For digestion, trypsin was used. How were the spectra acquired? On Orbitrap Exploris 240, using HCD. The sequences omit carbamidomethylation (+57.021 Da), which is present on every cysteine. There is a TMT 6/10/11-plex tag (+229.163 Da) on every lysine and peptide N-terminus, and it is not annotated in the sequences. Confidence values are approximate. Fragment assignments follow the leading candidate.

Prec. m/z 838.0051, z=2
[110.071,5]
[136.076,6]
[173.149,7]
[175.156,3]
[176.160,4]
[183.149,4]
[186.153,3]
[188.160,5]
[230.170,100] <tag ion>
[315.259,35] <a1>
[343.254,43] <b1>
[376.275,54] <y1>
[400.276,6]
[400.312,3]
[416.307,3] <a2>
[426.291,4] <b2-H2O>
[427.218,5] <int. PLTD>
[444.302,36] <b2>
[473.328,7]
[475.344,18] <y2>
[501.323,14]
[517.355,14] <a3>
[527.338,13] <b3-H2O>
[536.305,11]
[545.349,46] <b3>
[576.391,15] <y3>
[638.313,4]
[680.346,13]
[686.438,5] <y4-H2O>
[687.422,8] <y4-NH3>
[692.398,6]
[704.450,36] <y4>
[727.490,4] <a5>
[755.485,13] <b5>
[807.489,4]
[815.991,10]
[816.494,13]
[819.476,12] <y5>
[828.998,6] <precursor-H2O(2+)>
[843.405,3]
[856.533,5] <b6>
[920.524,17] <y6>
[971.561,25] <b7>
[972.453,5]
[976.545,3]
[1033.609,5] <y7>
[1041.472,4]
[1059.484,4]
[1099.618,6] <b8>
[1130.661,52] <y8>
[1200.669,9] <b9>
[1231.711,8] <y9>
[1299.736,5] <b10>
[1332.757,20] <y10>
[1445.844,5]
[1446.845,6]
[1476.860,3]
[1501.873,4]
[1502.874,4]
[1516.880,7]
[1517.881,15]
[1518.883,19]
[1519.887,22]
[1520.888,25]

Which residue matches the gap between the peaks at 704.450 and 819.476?
The gap comes to 115.026. The residue that fits is aspartate (D), residue mass 115.027.

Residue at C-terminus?
K = lysine.

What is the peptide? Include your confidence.
ITTPLTDQTVK (confident, 99%)

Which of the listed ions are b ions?
b1, b2, b3, b5, b6, b7, b8, b9 and b10.

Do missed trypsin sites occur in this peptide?
Count: 0.

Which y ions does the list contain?
y1, y2, y3, y4, y5, y6, y7, y8, y9 and y10.

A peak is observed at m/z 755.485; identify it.
The m/z 755.485 peak is b5, meaning the first 5 residues (ITTPL), charge 1+.